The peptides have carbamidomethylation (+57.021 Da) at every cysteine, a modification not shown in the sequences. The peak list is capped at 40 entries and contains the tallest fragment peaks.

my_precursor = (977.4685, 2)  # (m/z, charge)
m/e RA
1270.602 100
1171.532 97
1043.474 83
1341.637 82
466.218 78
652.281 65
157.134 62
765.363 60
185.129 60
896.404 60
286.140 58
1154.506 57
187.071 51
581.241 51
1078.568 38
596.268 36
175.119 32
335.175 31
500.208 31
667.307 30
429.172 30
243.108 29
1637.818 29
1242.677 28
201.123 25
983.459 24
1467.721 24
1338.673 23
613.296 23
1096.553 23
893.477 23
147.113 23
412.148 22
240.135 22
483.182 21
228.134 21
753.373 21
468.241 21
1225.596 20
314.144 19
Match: AIADNQAVQFMLADMGMK
Match probability: 0.99
Share of listed intensity explained: 67%; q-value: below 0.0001; Protein's organism: Frankia alni
Explained peaks: y1 147.113, a2 157.134, b2 185.129, internal VQ 228.134, internal NQ 243.108, internal NQA 314.144, y3 335.175, internal ADNQ 429.172, y4 466.218, y5 581.241, b6-NH3 596.268, b6 613.296, y6 652.281, b7-NH3 667.307, y7 765.363, y8 896.404, y9 1043.474, y10-NH3 1154.506, y10 1171.532, y11 1270.602, y12 1341.637
Likely co-fragmented peptide: EGVVTVEESNTFGLELELTEGMRFDK/3 at m/z 977.14, with b2 187.071, b3 286.140, y6 753.373, y8 983.459, y9 1096.553, y10 1225.596, y11 1338.673, y12 1467.721, y14 1637.818

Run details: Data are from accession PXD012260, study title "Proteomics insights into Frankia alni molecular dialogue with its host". The sample material stems from Frankia alni ACN14a. Sample details: strain: ACN14a. Enzyme used for proteolysis: trypsin. The mass spectrometer used for acquisition was Q Exactive.